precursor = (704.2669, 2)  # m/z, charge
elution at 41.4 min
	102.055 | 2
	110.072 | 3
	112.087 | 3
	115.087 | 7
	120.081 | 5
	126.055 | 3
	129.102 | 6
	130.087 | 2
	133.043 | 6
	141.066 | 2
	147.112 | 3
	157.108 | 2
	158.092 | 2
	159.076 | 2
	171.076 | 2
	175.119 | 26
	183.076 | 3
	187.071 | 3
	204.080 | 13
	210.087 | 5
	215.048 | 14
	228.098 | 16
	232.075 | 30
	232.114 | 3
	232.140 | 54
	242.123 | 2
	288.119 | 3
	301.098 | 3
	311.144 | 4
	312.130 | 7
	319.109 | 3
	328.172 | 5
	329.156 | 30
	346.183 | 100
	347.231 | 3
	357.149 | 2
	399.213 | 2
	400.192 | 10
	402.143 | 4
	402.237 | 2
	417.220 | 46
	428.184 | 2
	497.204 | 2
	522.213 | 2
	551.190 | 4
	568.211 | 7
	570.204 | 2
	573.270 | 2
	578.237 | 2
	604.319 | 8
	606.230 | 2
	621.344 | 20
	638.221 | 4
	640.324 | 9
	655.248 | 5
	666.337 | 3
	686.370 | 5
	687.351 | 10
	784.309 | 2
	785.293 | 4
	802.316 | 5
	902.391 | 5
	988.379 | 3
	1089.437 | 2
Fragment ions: 102.055 = imm(E), 112.087 = imm(R-NH3), 120.081 = imm(F), 133.043 = imm(C(cam)), 141.066 = int TG-H2O, 157.108 = y1-H2O, 158.092 = y1-NH3, 159.076 = int TG, 175.119 = y1, 187.071 = int GE, 204.080 = a2, 232.075 = b2, 232.140 = y2, 288.119 = int TGE, 301.098 = b3-H2O, 319.109 = b3, 328.172 = y3-H2O, 329.156 = y3-NH3, 346.183 = y3, 399.213 = y4-H2O, 400.192 = y4-NH3, 402.143 = b4-H2O, 417.220 = y4, 551.190 = y5-NH3, 568.211 = y5, 638.221 = y6-NH3, 655.248 = y6, 784.309 = y7-H2O, 785.293 = y7-NH3, 802.316 = y7, 988.379 = y9, 1089.437 = y10
Suggested sequence: AC(cam)STGEFSC(triox)ANGR
Confidence: probable, 90%
Mods: carbamidomethylation on C2 and trioxidation on C9; Molecular formula: C52H82N18O24S2; Calculated mass: 1406.5191 Da; Cleavages seen: 10 of 12; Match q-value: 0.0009; Protein match: Low-density lipoprotein receptor-related protein 2 (Lrp2, A2ARV4); Protein positions: 2994-3006; Stretches of unproven order: A1-C2, G5-E6

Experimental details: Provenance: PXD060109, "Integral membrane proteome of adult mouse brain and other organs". The biological material was derived from Mus musculus. The sample: genotype: wild type; material: kidney; extract: integral membrane fraction (carbonate-extracted); time: adult. Proteolysis was carried out with trypsin.